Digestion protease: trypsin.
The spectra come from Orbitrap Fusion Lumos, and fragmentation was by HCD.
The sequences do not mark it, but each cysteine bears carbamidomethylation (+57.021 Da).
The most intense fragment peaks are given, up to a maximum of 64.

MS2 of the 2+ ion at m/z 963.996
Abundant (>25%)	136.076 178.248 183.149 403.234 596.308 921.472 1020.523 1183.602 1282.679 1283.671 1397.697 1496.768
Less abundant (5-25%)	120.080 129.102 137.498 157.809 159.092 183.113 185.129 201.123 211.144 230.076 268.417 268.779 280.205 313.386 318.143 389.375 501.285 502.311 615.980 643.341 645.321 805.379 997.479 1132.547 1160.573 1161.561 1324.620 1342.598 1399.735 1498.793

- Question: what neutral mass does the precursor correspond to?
  Mass (neutral) 1925.977 Da, computed as (m/z − 1.00728) × 2.

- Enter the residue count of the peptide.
  It has 16 residues.

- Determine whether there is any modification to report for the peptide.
  Yes. Mods: a heavy SILAC label on R16.

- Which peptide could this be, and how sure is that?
  - YGPIVDVYVPLDFYTR[+10.0083] (confident, 99%)

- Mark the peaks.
  120.080  F immonium
136.076  Y immonium
183.149  int. PI-CO
185.129  y1
211.144  int. PI
318.143  b3
596.308  y4
645.321  b6
921.472  y7
1020.523  y8
1183.602  y9
1282.679  y10
1397.697  y11
1496.768  y12

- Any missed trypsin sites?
  No missed sites.